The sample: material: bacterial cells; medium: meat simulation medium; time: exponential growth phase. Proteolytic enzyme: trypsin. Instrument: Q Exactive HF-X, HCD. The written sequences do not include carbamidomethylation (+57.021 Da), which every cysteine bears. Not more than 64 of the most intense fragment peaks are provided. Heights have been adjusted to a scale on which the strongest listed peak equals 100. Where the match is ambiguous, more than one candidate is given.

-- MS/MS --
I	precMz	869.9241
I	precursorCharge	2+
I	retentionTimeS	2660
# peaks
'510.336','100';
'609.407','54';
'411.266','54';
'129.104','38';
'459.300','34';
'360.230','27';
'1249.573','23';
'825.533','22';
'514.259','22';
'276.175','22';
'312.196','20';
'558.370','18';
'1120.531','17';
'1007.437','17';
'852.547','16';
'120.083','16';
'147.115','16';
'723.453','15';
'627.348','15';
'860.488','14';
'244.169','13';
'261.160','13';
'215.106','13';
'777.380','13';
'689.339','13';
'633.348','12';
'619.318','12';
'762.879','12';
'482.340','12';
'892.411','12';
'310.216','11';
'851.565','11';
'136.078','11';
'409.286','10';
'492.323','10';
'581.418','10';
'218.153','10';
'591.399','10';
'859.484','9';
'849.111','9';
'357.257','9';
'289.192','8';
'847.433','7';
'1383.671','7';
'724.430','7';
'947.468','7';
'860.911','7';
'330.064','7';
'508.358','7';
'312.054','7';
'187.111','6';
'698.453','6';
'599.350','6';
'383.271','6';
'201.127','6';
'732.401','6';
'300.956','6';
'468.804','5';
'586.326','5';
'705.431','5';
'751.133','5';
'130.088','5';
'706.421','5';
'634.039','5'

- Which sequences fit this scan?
  DVFKELDDSENSAAAK
Probability correct: 99%

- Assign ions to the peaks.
  120.083 -> immonium F, 129.104 -> y1-H2O, 130.088 -> y1-NH3, 147.115 -> y1, 187.111 -> a2, 201.127 -> y2-NH3, 215.106 -> b2, 218.153 -> y2, 289.192 -> y3, 360.230 -> y4, 619.318 -> b5, 689.339 -> y13++, 732.401 -> b6, 762.879 -> y14++, 777.380 -> y8, 847.433 -> b7, 860.911 -> precursor-H2O++, 892.411 -> y9, 1007.437 -> y10, 1120.531 -> y11, 1249.573 -> y12

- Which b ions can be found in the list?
  b2, b5, b6 and b7.

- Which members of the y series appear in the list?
  y1, y2, y3, y4, y8, y9, y10, y11, y12, y13 and y14.